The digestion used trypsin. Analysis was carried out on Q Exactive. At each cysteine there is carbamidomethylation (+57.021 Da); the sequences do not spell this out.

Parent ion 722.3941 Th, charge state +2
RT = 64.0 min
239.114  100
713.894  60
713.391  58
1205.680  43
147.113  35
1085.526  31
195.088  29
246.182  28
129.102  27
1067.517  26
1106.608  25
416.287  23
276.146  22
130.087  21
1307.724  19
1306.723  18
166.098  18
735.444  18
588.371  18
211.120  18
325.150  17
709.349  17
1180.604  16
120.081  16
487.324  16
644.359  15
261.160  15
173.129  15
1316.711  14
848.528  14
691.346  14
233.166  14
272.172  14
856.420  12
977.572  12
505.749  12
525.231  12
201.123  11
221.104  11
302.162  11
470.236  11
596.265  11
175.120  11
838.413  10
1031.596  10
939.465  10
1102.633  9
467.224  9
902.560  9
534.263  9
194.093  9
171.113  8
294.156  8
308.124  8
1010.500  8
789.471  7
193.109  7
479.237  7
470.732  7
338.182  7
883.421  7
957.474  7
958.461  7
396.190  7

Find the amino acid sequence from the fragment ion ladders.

The precursor m/z of 722.3941 at charge 2+ translates to a neutral mass of 1442.774 Da.

y series, read from the C-terminus, beginning at water plus a proton (19.018):
y1 147.113: +128.095 = K
y2 246.182: +99.069 = V
y4 416.287: +170.105 = tentatively A + V, or G + L/I, order unknown
y5 487.324: +71.037 = A
y6 588.371: +101.047 = T
y7 735.444: +147.073 = F
y8 848.528: +113.084 = L/I
y9 977.572: +129.044 = E
y10 1106.608: +129.036 = E
y11 1205.680: +99.072 = V
y12 1306.723: +101.043 = T
Beyond the last y ion, up to the whole peptide (MH+): 137.06 = H

Reading from the N-terminal end, the b series starts at a proton (1.007):
b2 239.114: +238.107 = tentatively H + T, order unknown
b3 338.182: +99.068 = V
b4 467.224: +129.042 = E
b5 596.265: +129.041 = E
b6 709.349: +113.084 = L/I
b7 856.420: +147.071 = F
b8 957.474: +101.054 = T
b? 1085.526: +128.052 = tentatively Q, or A + G, order unknown
Spacing between the final b ion and MH+ minus water: 340.24 = a gap, left open

The complement of y 416.287 lies 57.02 from b 1085.526: G
The complement of y 246.182 lies 113.08 from b 1085.526: L/I

The peptide matched here is HTVEELFTAGLVK; its mass is calculated as 1442.777 Da. The ladders do not distinguish L from I.

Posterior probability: 0.99
Peak identities:
147.113	y1
246.182	y2
416.287	y4
487.324	y5
588.371	y6
735.444	y7
848.528	y8
977.572	y9
1106.608	y10
1205.680	y11
1306.723	y12
239.114	b2
338.182	b3
467.224	b4
596.265	b5
709.349	b6
856.420	b7
957.474	b8
479.237	b8(2+)
1085.526	b10
129.102	y1-18
130.087	y1-17
221.104	b2-18
691.346	b6-18
838.413	b7-18
939.465	b8-18
470.236	b8-18(2+)
1010.500	b9-18
505.749	b9-18(2+)
1067.517	b10-18
534.263	b10-18(2+)
1180.604	b11-18
211.120	a2
713.391	precursor-18(2+)
171.113	internal GL
173.129	internal TV-28
201.123	internal TV
233.166	internal LF-28
261.160	internal LF
120.081	imm(F)
470.732	b8-18(2+) 13C
713.894	precursor-18(2+) 13C
1307.724	y12 13C